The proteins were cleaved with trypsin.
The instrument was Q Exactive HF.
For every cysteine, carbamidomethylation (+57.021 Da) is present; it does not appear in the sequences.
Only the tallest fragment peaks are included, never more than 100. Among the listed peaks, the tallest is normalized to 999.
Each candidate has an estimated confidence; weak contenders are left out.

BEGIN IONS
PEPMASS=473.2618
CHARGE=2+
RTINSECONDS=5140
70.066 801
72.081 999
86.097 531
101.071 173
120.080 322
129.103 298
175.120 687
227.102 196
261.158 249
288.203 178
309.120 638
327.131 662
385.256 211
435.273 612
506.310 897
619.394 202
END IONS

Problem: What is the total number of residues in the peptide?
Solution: 8 residues long.

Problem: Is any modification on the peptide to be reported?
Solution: Yes; cyclisation to pyroglutamate on the N-terminus.

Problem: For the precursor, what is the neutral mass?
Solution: 944.509 Da; that is (m/z − 1.00728) times 2.

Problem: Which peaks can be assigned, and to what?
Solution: y1 at 175.120, y2 at 288.203, y3 at 435.273, y4 at 506.310, y5 at 619.394, b3 at 327.131, b3-H2O at 309.120, imm(L/I) at 86.097, imm(Q) at 101.071, imm(F) at 120.080

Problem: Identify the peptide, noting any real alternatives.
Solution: (-17.03)-QSQLAFLR - 99%

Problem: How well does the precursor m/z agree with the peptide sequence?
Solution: Error in ppm: +1.1 (calculated m/z 473.2613).

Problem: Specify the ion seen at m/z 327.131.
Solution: m/z 327.131 is due to b3, that is, the first 3 residues (QSQ), charge 1+.